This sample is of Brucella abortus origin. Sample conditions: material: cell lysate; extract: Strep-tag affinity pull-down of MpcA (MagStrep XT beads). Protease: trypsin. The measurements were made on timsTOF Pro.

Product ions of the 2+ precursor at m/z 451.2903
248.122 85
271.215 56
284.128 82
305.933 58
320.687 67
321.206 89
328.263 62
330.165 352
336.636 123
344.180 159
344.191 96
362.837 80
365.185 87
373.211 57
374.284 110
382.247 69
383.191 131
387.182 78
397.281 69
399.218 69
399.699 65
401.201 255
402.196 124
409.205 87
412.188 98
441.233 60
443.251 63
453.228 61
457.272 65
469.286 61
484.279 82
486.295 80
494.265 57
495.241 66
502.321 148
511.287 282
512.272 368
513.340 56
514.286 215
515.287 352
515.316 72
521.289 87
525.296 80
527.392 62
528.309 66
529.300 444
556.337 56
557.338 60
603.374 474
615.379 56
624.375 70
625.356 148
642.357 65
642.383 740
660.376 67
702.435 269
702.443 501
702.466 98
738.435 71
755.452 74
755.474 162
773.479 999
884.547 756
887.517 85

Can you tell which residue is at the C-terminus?
Lysine, written K.

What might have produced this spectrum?
KAVTEILK
Confidence: very strong

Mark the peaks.
271.215 a3, 330.165 internal-VTE, 344.180 internal-TEI, 382.247 b4-18, 401.201 internal-AVTE, 443.251 internal-VTEI, 502.321 y4, 511.287 b5-18, 512.272 b5-17, 529.300 b5, 603.374 y5, 624.375 b6-18, 625.356 b6-17, 642.383 b6, 702.443 y6, 738.435 b7-17, 755.474 b7, 773.479 y7

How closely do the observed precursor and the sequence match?
Theoretical m/z = 451.2895, thus error = +1.8 ppm.

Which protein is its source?
Lon protease (lon, P0C113), residues 565 to 572.

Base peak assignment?
Peak m/z 773.479 -> y7: the last 7 residues (AVTEILK), charge 1+.